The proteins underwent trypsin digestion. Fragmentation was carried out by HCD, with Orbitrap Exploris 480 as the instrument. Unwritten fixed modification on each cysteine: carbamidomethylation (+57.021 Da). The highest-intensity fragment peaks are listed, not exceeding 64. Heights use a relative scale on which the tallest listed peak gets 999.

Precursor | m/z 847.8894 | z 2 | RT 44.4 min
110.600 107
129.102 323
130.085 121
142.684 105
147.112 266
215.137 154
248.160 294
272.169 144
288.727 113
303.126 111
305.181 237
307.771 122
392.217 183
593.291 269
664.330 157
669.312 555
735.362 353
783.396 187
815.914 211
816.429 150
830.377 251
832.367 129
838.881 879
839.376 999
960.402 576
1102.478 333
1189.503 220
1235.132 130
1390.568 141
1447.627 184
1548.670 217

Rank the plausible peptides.
ELDAMREDAASNSGTK (99%)

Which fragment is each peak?
839.376  prec-17(2+)
838.881  prec-18(2+)
960.402  b8
669.312  y13(2+)
735.362  y8
1102.478  b10
129.102  y1-18
248.160  y2
593.291  y6
147.112  y1
305.181  y3
1189.503  b11
1548.670  b15
1447.627  b14
392.217  y4
664.330  y7
215.137  a2
1390.568  b13
832.367  y9-18
130.085  y1-17

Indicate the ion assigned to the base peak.
m/z 839.376 is labelled prec-17(2+), which refers to the whole peptide after loss of ammonia.

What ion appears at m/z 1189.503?
The peak at m/z 1189.503 is assigned to b11, which represents the first 11 residues (ELDAMREDAAS), charge 1+.